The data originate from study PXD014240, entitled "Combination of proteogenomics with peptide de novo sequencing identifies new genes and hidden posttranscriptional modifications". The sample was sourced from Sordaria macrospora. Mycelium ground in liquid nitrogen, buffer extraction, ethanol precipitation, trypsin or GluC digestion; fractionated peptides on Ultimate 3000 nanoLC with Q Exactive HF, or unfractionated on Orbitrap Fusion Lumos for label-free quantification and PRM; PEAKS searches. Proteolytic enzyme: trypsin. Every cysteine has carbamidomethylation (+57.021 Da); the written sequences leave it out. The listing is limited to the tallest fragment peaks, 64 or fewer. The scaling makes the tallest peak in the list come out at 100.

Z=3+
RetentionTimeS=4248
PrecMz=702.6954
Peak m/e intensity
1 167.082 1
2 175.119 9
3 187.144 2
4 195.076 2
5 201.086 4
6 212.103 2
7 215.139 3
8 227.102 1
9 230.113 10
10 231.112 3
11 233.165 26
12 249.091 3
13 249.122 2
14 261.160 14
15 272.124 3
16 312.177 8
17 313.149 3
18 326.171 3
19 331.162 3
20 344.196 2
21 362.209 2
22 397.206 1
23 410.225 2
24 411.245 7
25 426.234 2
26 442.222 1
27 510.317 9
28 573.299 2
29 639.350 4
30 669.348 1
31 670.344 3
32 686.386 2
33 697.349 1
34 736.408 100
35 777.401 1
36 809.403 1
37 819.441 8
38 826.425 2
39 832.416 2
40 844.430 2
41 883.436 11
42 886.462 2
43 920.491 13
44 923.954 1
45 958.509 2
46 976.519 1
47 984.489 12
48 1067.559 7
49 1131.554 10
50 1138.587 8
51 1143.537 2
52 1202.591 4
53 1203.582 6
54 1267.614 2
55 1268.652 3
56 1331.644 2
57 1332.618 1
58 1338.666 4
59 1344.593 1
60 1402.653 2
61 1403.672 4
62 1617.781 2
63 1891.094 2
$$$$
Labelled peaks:
175.119 y1
187.144 int. TL-CO
201.086 int. AE
212.103 int. TQ-H2O
215.139 int. TL
227.102 int. PE
230.113 int. TQ
231.112 int. FT-H2O
233.165 a2
249.091 int. TM[Oxidation]
249.122 int. FT
261.160 b2
272.124 int. AEA
312.177 y2
313.149 int. TQT-H2O
326.171 int. PEV
331.162 int. TQT
344.196 b3-H2O
362.209 b3
410.225 y7-CH4SO++
411.245 y3
442.222 y7++
510.317 y4
573.299 b5-H2O
639.350 y5
686.386 b6-H2O
736.408 y6
819.441 y7-CH4SO
883.436 y7
886.462 b8-H2O
920.491 y8-CH4SO
984.489 y8
1067.559 y9-CH4SO
1131.554 y9
1202.591 y10
1331.644 y11
1402.653 y12
ID: LFTQTLAEAFTM[Oxidation]PEVVHR
Confidence: 0.99
Other candidates: none
Modifications: oxidation on M12
Chemical formula: C95H148N24O28S
Calculated mass: 2105.0616 Da
Intensity explained: 84%
Species: Sordaria macrospora
Observed mass: 2105.064 Da
Order taken from the database: L1-F2, Q4-L6